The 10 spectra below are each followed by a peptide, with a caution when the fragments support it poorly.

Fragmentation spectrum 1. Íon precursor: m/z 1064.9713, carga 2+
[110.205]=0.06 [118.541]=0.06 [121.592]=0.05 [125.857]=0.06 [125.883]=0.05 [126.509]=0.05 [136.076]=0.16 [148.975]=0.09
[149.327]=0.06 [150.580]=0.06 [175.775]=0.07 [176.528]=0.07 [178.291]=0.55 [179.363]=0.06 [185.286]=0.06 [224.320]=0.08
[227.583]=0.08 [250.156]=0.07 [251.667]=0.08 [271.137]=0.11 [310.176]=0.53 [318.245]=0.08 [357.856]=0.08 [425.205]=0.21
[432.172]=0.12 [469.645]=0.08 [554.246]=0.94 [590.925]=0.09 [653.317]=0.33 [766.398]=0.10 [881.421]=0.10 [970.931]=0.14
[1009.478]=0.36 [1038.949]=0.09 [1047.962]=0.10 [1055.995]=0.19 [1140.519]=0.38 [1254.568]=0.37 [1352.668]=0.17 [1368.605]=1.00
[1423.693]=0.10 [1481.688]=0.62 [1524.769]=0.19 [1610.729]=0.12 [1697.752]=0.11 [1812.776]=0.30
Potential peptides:
- TSQN[Deamidated]SELNNMQDLVEDYK (firm)
Chemical formula: C87H137N23O37S | Calculated mass: 2127.9266 Da | Precursor error: +0.7 ppm | Intensity explained: 67% | Protein: Keratin, type II cytoskeletal 2 epidermal (KRT2, P35908)
Labelled peaks: immonium Y at 136.076, y2 at 310.176, y3 at 425.205, b4 at 432.172, y4 at 554.246, y5 at 653.317, y6 at 766.398, y7 at 881.421, y16^2 at 970.931, y8 at 1009.478, y9 at 1140.519, y10 at 1254.568, y11 at 1368.605, y12 at 1481.688, y13 at 1610.729, y14 at 1697.752, y15 at 1812.776

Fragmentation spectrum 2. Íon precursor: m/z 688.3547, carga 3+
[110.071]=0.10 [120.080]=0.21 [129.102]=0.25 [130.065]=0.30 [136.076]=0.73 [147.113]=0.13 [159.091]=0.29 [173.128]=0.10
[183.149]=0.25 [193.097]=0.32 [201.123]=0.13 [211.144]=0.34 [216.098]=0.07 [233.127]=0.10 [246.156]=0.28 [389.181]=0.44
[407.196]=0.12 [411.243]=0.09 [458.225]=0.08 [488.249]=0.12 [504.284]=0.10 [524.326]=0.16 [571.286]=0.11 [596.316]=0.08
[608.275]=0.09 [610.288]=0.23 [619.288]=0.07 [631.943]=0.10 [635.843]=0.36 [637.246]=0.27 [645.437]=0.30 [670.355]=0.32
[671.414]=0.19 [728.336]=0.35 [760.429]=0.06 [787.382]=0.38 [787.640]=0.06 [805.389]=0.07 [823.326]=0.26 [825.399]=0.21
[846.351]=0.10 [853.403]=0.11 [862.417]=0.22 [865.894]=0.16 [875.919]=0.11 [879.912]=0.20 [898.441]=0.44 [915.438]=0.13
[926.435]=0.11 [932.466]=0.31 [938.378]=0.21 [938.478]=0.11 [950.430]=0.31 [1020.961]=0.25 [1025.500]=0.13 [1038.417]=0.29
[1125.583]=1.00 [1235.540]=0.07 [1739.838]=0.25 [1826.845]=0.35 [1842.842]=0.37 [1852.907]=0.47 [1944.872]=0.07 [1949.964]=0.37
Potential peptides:
- IPLS[Formyl]QEEIPLQGHAFEAR (speculative)
Labelled peaks: immonium H at 110.071, immonium F at 120.080, a2 at 183.149, b2 at 211.144, y2 at 246.156, y8^2 at 458.225, y7 at 787.382, b7 at 825.399, y8 at 915.438, b8 at 938.478, y10 at 1125.583, y15 at 1739.838, y16 at 1852.907, y17 at 1949.964

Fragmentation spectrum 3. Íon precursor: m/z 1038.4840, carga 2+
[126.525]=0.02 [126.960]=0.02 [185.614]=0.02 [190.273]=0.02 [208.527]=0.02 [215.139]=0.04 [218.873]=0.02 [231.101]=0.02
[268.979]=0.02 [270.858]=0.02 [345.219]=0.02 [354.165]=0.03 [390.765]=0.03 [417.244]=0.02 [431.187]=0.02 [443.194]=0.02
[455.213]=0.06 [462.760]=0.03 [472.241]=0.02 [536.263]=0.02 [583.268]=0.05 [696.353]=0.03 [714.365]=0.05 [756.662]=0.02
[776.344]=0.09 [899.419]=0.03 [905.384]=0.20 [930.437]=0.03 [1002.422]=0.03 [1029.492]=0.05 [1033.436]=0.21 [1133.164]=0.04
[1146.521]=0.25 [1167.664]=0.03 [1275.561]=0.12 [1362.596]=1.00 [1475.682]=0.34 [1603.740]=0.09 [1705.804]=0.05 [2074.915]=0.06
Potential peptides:
- ELETQISELQEDLES[Formyl]ER (fair)
Labelled peaks: a2 at 215.139, b3-H2O at 354.165, b4-H2O at 455.213, internal LETQ at 472.241, b5-H2O at 583.268, b6-H2O at 696.353, b6 at 714.365, y6 at 776.344, y7 at 905.384, b8 at 930.437, y8 at 1033.436, y9 at 1146.521, y10 at 1275.561, y11 at 1362.596, y12 at 1475.682, y13 at 1603.740

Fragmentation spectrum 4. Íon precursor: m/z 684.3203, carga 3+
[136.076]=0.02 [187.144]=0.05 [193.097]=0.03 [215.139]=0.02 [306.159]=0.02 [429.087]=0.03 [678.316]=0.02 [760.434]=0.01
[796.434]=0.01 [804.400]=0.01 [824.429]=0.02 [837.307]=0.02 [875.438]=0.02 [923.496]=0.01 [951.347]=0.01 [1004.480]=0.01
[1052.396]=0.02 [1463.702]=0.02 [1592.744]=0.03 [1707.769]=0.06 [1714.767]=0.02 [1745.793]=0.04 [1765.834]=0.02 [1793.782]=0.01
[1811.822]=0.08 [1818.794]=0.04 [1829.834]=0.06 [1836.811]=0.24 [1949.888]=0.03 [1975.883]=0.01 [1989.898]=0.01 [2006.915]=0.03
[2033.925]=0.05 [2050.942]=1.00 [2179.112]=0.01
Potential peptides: no confident match

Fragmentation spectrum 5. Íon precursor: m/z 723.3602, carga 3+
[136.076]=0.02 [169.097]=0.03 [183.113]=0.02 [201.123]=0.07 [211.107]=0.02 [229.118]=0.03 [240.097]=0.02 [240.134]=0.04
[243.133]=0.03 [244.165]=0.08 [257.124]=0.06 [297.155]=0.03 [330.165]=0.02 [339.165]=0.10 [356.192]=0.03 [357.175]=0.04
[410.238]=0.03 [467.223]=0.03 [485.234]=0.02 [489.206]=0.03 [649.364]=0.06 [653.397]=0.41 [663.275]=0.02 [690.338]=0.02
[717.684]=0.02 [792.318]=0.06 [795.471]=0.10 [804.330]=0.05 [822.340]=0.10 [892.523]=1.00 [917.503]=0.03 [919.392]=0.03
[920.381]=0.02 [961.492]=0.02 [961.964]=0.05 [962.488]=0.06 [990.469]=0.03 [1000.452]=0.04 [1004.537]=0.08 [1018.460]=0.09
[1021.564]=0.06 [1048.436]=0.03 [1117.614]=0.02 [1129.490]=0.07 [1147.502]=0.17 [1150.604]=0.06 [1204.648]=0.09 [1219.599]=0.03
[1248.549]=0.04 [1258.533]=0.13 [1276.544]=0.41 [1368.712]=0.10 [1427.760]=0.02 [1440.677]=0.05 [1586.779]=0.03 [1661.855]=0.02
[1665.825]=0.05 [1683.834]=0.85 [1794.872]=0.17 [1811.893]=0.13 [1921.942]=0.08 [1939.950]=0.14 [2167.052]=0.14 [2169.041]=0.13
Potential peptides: unassigned

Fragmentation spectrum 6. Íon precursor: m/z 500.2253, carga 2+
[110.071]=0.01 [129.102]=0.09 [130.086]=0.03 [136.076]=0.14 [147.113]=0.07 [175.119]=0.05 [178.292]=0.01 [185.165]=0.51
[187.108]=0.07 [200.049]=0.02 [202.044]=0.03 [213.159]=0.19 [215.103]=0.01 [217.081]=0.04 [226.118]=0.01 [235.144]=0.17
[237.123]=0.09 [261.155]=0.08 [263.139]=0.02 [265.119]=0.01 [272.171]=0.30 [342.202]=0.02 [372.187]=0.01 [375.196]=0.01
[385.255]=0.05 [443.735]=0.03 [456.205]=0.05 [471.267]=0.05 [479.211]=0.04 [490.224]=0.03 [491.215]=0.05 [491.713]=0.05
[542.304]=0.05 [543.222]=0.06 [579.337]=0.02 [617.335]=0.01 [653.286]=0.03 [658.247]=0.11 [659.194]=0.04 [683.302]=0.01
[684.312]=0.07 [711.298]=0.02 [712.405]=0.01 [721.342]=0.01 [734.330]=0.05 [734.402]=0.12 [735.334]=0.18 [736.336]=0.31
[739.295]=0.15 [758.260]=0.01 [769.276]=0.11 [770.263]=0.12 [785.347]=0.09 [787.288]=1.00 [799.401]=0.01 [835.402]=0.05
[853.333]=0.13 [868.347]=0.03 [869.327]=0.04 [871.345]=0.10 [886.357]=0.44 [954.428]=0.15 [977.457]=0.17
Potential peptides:
- LVEDMENK with a sodium ion in place of a proton (+21.982 Da); the site is not settled (good)
Protein: F-actin-capping protein subunit beta (Capzb, P47757)
Labelled peaks: y1-H2O at 129.102, y1-NH3 at 130.086, y1 at 147.113, a2 at 185.165, b2 at 213.159, y2 at 261.155, b3 at 342.202, precursor-H2O^2 at 491.215, precursor-NH3^2 at 491.713, y4 at 543.222, y5 at 658.247, a6 at 711.298, b6 at 739.295, y6-H2O at 769.276, y6-NH3 at 770.263, y6 at 787.288, b7 at 853.333, y7-H2O at 868.347, y7-NH3 at 869.327, y7 at 886.357

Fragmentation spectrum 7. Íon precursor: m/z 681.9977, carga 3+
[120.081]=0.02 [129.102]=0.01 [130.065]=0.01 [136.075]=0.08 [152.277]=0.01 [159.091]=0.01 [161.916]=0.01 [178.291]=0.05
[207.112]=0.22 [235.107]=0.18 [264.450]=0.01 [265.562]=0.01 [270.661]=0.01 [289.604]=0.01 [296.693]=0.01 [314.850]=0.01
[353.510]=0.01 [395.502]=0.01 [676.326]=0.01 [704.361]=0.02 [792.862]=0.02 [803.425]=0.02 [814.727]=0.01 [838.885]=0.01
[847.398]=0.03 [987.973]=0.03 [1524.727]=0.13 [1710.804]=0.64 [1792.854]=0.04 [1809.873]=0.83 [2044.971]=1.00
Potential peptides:
- AYVWDNNKDLVEWLEK + a sodium ion in place of a proton (+21.982 Da) (site open) (tentative)
Labelled peaks: y1-H2O at 129.102, immonium Y at 136.075, immonium W at 159.091, a2 at 207.112, b2 at 235.107, precursor-NH3^3 at 676.326, y5 at 704.361, y6 at 803.425, y13-NH3^2 at 847.398, y12 at 1524.727, y13 at 1710.804, y14-NH3 at 1792.854, y14 at 1809.873

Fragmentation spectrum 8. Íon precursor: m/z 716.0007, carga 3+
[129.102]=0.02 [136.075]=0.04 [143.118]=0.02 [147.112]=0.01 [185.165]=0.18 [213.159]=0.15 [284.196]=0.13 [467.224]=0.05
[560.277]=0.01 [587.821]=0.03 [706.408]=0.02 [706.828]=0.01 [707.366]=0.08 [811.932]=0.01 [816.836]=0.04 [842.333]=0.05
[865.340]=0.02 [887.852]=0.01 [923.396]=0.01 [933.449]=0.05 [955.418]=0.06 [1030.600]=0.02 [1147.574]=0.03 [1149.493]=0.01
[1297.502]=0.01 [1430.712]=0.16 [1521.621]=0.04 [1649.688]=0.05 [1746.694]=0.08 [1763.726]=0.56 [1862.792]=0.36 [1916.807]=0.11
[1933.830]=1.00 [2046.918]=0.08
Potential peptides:
- VLAVNQENEH[Carbamidomethyl]LMEDYER (fair)
Labelled peaks: immonium Y at 136.075, a2 at 185.165, b2 at 213.159, b3 at 284.196, y3 at 467.224, y12-NH3^2 at 816.836, y6 at 842.333, y7 at 955.418, y8 at 1149.493, y11 at 1521.621, y12 at 1649.688, y13-NH3 at 1746.694, y13 at 1763.726, y14 at 1862.792, y15-NH3 at 1916.807, y15 at 1933.830, y16 at 2046.918

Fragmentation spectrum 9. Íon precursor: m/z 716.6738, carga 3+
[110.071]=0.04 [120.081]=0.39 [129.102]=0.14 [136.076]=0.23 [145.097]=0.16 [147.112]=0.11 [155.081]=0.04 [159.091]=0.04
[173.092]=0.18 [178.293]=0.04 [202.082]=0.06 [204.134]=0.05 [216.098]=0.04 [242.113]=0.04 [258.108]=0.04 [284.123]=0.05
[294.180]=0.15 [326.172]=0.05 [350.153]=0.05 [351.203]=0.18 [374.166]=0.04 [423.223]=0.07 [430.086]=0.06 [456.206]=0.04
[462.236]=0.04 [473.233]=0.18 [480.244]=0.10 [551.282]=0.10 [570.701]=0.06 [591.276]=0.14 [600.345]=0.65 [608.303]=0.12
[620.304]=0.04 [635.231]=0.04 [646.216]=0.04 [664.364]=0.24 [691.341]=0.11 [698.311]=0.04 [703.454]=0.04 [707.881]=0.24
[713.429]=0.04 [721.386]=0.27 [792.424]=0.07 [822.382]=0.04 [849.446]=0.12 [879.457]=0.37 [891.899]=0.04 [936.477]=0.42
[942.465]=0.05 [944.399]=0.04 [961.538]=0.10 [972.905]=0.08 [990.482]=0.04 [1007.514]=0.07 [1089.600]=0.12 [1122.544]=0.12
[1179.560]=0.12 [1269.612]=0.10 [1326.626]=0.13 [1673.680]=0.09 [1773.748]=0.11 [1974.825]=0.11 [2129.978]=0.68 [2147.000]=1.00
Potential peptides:
- ATSNVFAMFDQSQIQE[Carbamidomethyl]FK (fair)
- ATSNVFAMFD[Carbamidomethyl]QSQIQEFK (speculative)
Localization is not certain.
Labelled peaks (first sequence): immonium F at 120.081, y1-H2O at 129.102, a2 at 145.097, y1 at 147.112, b2-H2O at 155.081, b2 at 173.092, b3-H2O at 242.113, y2 at 294.180, internal FAM at 350.153, b4 at 374.166, b5-NH3 at 456.206, y3-H2O at 462.236, b5 at 473.233, y3 at 480.244, y4-NH3 at 591.276, y4 at 608.303, b6 at 620.304, b7 at 691.341, y5 at 721.386, b8 at 822.382, y6 at 849.446, y7 at 936.477, y9 at 1179.560, y10 at 1326.626

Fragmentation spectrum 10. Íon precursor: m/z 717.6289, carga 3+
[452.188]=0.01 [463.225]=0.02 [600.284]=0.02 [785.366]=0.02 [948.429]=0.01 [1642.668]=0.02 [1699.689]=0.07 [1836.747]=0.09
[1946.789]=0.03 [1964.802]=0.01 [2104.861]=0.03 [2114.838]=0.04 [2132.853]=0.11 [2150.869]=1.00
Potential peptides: no peptide assigned

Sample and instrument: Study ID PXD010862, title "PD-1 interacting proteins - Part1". The material is from Mus musculus. Digestion: trypsin. The instrument was Orbitrap Fusion Lumos. Fragment m/z values are singly charged equivalents where a charge could be assigned, and as recorded otherwise.